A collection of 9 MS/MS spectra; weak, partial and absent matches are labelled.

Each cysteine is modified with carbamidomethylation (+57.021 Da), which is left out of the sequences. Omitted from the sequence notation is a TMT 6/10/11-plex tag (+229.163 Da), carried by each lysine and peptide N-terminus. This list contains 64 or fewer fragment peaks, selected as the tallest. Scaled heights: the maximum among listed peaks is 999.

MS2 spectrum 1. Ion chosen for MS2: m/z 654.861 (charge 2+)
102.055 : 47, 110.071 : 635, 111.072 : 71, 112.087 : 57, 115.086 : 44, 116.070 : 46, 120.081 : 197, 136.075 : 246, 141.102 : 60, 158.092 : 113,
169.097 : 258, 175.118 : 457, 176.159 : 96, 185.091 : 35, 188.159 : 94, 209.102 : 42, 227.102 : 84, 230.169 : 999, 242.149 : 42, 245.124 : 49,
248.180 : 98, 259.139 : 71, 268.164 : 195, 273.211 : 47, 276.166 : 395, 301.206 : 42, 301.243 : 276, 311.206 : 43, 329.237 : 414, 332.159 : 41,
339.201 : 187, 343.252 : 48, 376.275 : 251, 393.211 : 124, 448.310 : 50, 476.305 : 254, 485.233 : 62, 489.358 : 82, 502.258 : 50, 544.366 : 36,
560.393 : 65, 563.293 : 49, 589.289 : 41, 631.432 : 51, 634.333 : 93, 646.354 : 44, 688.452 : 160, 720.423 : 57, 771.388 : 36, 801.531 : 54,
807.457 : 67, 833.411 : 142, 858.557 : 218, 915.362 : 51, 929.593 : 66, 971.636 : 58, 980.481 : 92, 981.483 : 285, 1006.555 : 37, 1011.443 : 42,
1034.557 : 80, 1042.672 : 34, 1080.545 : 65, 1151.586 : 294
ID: VFPFSPETR 0.85
Modified residues: only the fixed ones
Explained intensity: 45%
Assigned peaks: imm. E (102.055), imm. R-NH3 (112.087), imm. F (120.081), y1-NH3 (158.092), y1 (175.118), cleaved tag (230.169), y2-NH3 (259.139), y2 (276.166), a1 (301.243), b1 (329.237), internal PFS (332.159), a2 (448.310), b2 (476.305), y4-NH3 (485.233), y4 (502.258), y5 (589.289), b4 (720.423), b5 (807.457), y7 (833.411), y8 (980.481)

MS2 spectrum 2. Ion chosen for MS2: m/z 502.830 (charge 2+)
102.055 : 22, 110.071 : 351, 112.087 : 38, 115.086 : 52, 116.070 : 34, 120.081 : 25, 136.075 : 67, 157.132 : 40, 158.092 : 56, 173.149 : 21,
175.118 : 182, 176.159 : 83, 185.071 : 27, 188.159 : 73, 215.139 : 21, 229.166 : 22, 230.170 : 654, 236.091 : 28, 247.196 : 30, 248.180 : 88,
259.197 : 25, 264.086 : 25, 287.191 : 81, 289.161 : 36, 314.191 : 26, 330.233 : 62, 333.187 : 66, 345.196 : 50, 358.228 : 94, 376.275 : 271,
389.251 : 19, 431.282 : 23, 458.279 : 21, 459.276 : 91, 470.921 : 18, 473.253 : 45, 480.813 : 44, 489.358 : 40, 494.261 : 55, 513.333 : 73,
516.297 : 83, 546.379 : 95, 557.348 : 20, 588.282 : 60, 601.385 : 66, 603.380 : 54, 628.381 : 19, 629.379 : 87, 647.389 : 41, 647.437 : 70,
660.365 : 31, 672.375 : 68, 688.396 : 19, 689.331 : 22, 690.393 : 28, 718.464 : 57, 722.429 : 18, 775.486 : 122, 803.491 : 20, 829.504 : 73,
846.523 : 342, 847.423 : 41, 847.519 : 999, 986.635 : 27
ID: no reliable match

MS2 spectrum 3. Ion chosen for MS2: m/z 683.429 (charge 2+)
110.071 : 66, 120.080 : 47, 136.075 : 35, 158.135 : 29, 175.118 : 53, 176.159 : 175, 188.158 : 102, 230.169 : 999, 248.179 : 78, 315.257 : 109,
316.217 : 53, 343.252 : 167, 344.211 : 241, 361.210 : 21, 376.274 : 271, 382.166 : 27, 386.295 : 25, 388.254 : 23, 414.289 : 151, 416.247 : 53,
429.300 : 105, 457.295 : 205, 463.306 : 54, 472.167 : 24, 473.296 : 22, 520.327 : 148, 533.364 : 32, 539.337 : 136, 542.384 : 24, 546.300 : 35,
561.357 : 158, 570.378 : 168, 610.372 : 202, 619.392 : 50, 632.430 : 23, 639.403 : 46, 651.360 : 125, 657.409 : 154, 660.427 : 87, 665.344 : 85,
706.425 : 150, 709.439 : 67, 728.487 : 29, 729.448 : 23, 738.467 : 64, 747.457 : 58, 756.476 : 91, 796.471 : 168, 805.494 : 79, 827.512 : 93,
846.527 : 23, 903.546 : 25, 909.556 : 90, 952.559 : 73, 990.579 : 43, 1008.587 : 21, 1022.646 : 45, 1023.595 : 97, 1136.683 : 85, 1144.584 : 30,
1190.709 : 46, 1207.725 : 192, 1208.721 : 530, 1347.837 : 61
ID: LAFVSVGSK 0.99
Modified residues: only the fixed ones
Explained intensity: 43%
Assigned peaks: imm. F (120.080), cleaved tag (230.169), a1 (315.257), b1 (343.252), y1 (376.274), a2 (386.295), b2 (414.289), y2 (463.306), y3 (520.327), a3 (533.364), b3 (561.357), y4 (619.392), a4 (632.430), b4 (660.427), y5 (706.425), b5-H2O (729.448), b5 (747.457), y6 (805.494), b6 (846.527), b7 (903.546), y7 (952.559), b8 (990.579), y8 (1023.595)

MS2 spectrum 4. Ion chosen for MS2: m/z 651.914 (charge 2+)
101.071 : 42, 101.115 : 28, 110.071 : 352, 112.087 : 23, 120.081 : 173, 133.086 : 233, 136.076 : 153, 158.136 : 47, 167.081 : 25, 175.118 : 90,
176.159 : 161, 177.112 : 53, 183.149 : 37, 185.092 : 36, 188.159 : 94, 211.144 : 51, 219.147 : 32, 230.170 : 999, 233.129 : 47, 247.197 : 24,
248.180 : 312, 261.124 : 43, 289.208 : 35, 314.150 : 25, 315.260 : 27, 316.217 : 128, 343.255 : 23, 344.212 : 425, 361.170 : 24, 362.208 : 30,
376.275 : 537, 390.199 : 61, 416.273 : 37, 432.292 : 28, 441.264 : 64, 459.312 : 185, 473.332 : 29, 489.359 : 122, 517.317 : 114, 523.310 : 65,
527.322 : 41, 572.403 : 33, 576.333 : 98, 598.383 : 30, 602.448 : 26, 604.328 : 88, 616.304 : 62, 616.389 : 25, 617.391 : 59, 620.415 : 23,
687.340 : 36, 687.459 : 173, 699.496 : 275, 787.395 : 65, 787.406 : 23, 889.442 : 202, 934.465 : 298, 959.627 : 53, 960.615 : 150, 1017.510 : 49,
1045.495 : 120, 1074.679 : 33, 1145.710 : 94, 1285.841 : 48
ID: NPYPLIK 0.85
Modified residues: only the fixed ones
Explained intensity: 41%
Assigned peaks: imm. Y (136.076), cleaved tag (230.170), a1 (316.217), b1 (344.212), y1 (376.275), b2 (441.264), y2 (489.359), a3 (576.333), y3 (602.448), b3 (604.328), y4 (699.496)

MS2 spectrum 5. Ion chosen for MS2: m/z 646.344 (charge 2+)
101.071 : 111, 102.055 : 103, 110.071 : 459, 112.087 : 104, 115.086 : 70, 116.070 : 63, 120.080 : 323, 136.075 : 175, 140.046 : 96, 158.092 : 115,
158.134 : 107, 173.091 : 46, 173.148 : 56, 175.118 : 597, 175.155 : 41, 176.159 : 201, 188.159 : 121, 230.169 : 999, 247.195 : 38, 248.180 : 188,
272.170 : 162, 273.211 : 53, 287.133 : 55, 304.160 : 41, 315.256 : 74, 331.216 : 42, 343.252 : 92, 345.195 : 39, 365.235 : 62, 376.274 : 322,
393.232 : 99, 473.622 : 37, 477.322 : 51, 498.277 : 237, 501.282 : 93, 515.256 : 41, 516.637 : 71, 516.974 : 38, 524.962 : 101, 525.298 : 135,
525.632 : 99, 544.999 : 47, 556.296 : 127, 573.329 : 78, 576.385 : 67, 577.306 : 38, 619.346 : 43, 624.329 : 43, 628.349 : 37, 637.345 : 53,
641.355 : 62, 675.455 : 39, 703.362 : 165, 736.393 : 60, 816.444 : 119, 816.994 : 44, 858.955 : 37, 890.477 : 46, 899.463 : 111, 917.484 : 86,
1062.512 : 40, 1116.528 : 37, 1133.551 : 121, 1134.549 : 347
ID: YYFLTAER 0.90
Modified residues: only the fixed ones
Explained intensity: 43%
Assigned peaks: imm. E (102.055), imm. R-NH3 (112.087), imm. F (120.080), imm. Y (136.075), y1-NH3 (158.092), y1 (175.118), cleaved tag (230.169), y2-NH3 (287.133), y2 (304.160), a1 (365.235), b1 (393.232), b2 (556.296), prec-H2O 2+ (637.345), b3 (703.362), y6 (736.393), b4 (816.444), y7 (899.463), b5 (917.484)

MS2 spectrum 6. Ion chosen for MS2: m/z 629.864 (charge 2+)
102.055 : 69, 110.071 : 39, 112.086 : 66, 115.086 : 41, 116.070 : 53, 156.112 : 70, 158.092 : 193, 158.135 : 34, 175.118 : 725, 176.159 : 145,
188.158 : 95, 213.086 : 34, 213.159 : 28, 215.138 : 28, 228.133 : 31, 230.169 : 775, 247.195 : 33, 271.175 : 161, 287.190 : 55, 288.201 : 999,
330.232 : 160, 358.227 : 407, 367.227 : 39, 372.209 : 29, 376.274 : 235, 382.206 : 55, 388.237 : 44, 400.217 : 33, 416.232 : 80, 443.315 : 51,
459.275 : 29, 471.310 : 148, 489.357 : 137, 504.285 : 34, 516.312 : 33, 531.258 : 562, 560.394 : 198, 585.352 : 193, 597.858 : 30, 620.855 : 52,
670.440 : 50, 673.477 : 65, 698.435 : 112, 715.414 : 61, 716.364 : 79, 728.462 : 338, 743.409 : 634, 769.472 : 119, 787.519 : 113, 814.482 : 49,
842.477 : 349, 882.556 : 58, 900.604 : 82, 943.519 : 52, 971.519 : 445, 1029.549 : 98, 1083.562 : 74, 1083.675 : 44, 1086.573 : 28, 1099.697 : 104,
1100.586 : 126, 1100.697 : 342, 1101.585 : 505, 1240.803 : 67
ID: GEDVLVELR 0.90
Modified residues: only the fixed ones
Explained intensity: 57%
Assigned peaks: imm. E (102.055), imm. R-NH3 (112.086), y1-NH3 (158.092), y1 (175.118), internal VL (213.159), cleaved tag (230.169), y2-NH3 (271.175), b1 (287.190), y2 (288.201), a2 (388.237), y3-NH3 (400.217), b2 (416.232), y4 (516.312), b3 (531.258), prec-H2O 2+ (620.855), a5 (715.414), y6 (728.462), b5 (743.409), a6 (814.482), b6 (842.477), a7 (943.519), b7 (971.519)

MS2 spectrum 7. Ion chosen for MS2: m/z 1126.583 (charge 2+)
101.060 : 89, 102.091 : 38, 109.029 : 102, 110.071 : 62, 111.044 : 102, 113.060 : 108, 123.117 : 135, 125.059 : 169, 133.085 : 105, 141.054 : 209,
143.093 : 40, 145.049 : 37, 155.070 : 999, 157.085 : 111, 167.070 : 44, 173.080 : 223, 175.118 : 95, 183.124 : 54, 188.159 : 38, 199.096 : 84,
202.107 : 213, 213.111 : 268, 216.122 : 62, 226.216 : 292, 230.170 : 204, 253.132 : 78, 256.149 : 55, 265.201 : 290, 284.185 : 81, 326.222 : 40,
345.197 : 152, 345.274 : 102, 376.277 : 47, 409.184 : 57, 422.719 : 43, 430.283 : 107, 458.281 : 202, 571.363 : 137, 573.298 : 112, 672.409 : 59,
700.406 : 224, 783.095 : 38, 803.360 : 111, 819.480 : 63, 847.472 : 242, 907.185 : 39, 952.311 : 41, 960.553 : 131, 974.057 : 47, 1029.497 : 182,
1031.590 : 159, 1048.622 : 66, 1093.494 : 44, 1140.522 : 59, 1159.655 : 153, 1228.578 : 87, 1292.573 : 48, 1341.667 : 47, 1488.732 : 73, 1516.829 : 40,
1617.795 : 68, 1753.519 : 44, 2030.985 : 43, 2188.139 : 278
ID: DILEFLAQPFPDIDM(+15.99)SR 0.90
Modified residues: oxidation on M15
Explained intensity: 31%
Assigned peaks: y1 (175.118), cleaved tag (230.170), b1 (345.197), y3 (409.184), a2 (430.283), b2 (458.281), b3 (571.363), y5-CH4SO (573.298), a4 (672.409), b4 (700.406), a5 (819.480), b5 (847.472), b6 (960.553), y9-CH4SO (1029.497), b7 (1031.590), y9 (1093.494), b8 (1159.655), y12-CH4SO (1341.667), y13-CH4SO (1488.732)

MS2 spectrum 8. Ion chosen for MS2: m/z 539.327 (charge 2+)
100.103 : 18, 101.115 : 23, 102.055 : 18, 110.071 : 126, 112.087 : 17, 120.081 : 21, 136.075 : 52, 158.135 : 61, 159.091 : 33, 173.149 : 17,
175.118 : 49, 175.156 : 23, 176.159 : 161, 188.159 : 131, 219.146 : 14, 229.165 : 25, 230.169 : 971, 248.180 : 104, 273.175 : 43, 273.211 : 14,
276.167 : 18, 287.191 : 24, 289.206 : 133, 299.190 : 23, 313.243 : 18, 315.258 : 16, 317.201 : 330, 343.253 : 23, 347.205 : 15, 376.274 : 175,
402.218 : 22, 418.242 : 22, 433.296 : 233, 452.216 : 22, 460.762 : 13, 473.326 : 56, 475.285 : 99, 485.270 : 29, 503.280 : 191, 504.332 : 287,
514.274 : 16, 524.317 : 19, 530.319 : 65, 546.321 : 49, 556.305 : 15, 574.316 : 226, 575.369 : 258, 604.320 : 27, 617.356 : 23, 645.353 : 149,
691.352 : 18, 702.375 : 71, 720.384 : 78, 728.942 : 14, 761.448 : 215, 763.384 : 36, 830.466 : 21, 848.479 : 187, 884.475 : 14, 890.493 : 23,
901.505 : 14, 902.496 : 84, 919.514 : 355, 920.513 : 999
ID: MAAAAGK 0.40
Assigned peaks: cleaved tag (230.169), y1 (376.274), y2 (433.296), a3 (475.285), b3-H2O (485.270), b3 (503.280), y3 (504.332), prec-H2O 2+ (530.319), a4 (546.321), b4-H2O (556.305), b4 (574.316), y4 (575.369), a5 (617.356), b5 (645.353), b6 (702.375)

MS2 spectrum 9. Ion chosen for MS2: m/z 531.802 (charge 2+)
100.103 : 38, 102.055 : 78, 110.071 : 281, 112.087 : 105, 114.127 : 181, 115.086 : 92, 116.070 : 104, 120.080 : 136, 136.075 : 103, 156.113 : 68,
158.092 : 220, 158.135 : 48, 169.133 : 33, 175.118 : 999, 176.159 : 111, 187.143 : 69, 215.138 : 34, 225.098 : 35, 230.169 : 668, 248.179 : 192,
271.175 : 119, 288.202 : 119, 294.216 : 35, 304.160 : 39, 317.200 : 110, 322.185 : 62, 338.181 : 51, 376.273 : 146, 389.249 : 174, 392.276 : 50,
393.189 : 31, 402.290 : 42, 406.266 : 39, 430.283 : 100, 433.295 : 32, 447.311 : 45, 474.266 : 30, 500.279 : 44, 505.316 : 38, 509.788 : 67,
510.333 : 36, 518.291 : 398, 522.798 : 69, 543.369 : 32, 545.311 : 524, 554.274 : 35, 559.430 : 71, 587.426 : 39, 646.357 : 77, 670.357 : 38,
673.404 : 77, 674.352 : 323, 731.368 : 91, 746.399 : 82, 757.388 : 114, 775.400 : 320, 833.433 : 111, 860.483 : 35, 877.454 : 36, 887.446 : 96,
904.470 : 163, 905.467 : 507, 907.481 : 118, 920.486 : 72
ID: SIDETLR 0.85
Modified residues: only the fixed ones
Explained intensity: 57%
Assigned peaks: imm. E (102.055), imm. R-NH3 (112.087), y1-NH3 (158.092), y1 (175.118), internal TL-CO (187.143), internal TL (215.138), cleaved tag (230.169), y2-NH3 (271.175), y2 (288.202), b1 (317.200), y3 (389.249), a2 (402.290), b2 (430.283), y4-H2O (500.279), y4 (518.291), prec-H2O 2+ (522.798), b3 (545.311), a4 (646.357), b4 (674.352), y6 (746.399), b5-H2O (757.388), b5 (775.400)

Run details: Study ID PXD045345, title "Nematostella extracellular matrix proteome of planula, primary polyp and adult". Sample: Nematostella vectensis. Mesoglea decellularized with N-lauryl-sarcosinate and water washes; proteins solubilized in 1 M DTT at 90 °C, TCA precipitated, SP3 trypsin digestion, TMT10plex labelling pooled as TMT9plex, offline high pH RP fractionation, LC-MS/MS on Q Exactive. The protein sample was treated with trypsin for digestion. What were the spectra measured on? Q Exactive.